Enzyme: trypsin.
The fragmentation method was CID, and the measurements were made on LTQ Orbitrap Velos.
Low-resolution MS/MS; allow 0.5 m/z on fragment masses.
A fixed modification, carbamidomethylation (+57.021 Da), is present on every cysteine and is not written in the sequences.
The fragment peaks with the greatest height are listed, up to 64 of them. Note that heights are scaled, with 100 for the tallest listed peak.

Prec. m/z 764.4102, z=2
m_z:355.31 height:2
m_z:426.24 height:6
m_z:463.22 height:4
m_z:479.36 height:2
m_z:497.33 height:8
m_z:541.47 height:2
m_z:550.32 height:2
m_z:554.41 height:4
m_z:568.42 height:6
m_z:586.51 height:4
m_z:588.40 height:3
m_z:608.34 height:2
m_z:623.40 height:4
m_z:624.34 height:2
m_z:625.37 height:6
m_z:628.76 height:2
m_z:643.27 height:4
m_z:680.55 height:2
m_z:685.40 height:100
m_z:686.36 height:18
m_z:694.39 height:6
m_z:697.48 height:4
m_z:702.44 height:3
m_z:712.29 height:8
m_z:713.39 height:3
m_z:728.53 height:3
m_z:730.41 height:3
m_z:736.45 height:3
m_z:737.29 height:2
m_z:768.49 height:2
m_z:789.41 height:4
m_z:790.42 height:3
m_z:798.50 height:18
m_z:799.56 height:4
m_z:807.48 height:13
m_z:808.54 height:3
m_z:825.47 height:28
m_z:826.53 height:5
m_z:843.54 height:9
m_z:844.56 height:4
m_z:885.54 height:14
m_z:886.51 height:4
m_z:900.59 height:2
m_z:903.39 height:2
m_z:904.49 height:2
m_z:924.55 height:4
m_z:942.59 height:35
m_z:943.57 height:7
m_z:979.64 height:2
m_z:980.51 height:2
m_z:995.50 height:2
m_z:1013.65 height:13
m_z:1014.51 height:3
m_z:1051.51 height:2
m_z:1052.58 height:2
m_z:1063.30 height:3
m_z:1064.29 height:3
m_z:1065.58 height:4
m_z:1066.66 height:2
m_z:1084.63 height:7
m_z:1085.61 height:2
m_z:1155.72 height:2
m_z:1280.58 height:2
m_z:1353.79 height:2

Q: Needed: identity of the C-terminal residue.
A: The residue is arginine (R).

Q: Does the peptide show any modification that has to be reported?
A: No reportable modification.

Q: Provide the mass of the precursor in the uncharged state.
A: Computed: 1526.806 Da. Method: (m/z − 1.00728) × 2.

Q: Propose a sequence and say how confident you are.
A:
- ASITAAAGSLPGDLQR (99%)

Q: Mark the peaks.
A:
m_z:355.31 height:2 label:b4-H2O
m_z:426.24 height:6 label:b5-H2O
m_z:463.22 height:4 label:?
m_z:479.36 height:2 label:?
m_z:497.33 height:8 label:b6-H2O
m_z:541.47 height:2 label:?
m_z:550.32 height:2 label:?
m_z:554.41 height:4 label:?
m_z:568.42 height:6 label:b7-H2O
m_z:586.51 height:4 label:b7
m_z:588.40 height:3 label:y5
m_z:608.34 height:2 label:?
m_z:623.40 height:4 label:?
m_z:624.34 height:2 label:?
m_z:625.37 height:6 label:b8-H2O
m_z:628.76 height:2 label:?
m_z:643.27 height:4 label:?
m_z:680.55 height:2 label:?
m_z:685.40 height:100 label:y6
m_z:686.36 height:18 label:y6 M+1
m_z:694.39 height:6 label:?
m_z:697.48 height:4 label:?
m_z:702.44 height:3 label:a9
m_z:712.29 height:8 label:b9-H2O
m_z:713.39 height:3 label:b9-H2O M+1
m_z:728.53 height:3 label:?
m_z:730.41 height:3 label:b9
m_z:736.45 height:3 label:?
m_z:737.29 height:2 label:?
m_z:768.49 height:2 label:?
m_z:789.41 height:4 label:?
m_z:790.42 height:3 label:?
m_z:798.50 height:18 label:y7
m_z:799.56 height:4 label:y7 M+1
m_z:807.48 height:13 label:?
m_z:808.54 height:3 label:?
m_z:825.47 height:28 label:b10-H2O
m_z:826.53 height:5 label:b10-H2O M+1
m_z:843.54 height:9 label:b10
m_z:844.56 height:4 label:b10 M+1
m_z:885.54 height:14 label:y8
m_z:886.51 height:4 label:y8 M+1
m_z:900.59 height:2 label:?
m_z:903.39 height:2 label:?
m_z:904.49 height:2 label:?
m_z:924.55 height:4 label:y9-H2O
m_z:942.59 height:35 label:y9
m_z:943.57 height:7 label:y9 M+1
m_z:979.64 height:2 label:b12-H2O
m_z:980.51 height:2 label:?
m_z:995.50 height:2 label:y10-H2O
m_z:1013.65 height:13 label:y10
m_z:1014.51 height:3 label:y10 M+1
m_z:1051.51 height:2 label:?
m_z:1052.58 height:2 label:?
m_z:1063.30 height:3 label:?
m_z:1064.29 height:3 label:?
m_z:1065.58 height:4 label:?
m_z:1066.66 height:2 label:?
m_z:1084.63 height:7 label:?
m_z:1085.61 height:2 label:?
m_z:1155.72 height:2 label:y12
m_z:1280.58 height:2 label:?
m_z:1353.79 height:2 label:b15

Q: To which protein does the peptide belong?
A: Myo-inositol catabolism (iolD, Q601Q2, Mesomycoplasma hyopneumoniae), residues 445 to 460.

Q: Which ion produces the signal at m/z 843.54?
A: The ion observed at m/z 843.54 is b10. It represents the first 10 residues (ASITAAAGSL), charge 1+.

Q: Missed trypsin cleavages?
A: None present.